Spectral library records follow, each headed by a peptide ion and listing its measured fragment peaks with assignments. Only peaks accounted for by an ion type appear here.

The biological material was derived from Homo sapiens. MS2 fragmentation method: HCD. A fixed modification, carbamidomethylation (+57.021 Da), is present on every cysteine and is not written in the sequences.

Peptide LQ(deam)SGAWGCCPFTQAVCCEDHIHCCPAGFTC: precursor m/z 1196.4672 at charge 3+
133.043 30 imm C(cam)
159.091 100 imm W
179.048 69 y1
215.138 49 a2
216.097 35 int. SGA
243.133 45 b2
280.095 84 y2
345.139 23 int. Q(deam)SGA
402.177 23 int. SGAW
430.229 22 a5
440.213 14 b5-H2O
458.225 28 b5
466.174 15 y4-H2O
474.236 15 int. PFTQ
634.266 13 y6-H2O
644.304 25 b6
652.275 67 y6
701.323 14 b7
812.303 24 y7
1021.394 16 b9
1109.401 26 y9
1161.952 13 y19++
1284.013 57 y21++
1359.541 19 y11
1364.027 20 y22++
1472.549 43 y24++
1565.594 17 y25++
1923.687 25 y15
2022.761 14 y16
Chance of being right: 0.99

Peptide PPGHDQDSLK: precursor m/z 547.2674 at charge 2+
110.072 12 imm H
129.102 44 y1-H2O
130.086 46 y1-NH3
147.113 57 y1
260.197 13 y2
292.140 8 int. PGH
347.229 52 y3
374.156 11 b7++
389.196 10 b4
407.167 22 int. PGHD
408.667 15 b8-H2O++
417.674 13 b8++
421.704 37 y7++
450.215 19 y8++
489.736 14 y9-H2O++
496.179 9 int. HDQD
498.741 100 y9++
504.222 37 b5
535.229 10 int. PGHDQ
538.263 8 precursor-H2O++
573.289 15 y5-NH3
590.316 25 y5
632.280 9 b6
650.252 30 int. PGHDQD
705.342 28 y6
729.292 8 b7-H2O
747.306 46 b7
816.328 21 b8-H2O
834.338 24 b8
842.401 16 y7
899.423 29 y8
919.428 23 a9
929.412 13 b9-H2O
947.423 19 b9
996.474 41 y9
Chance of being right: 0.99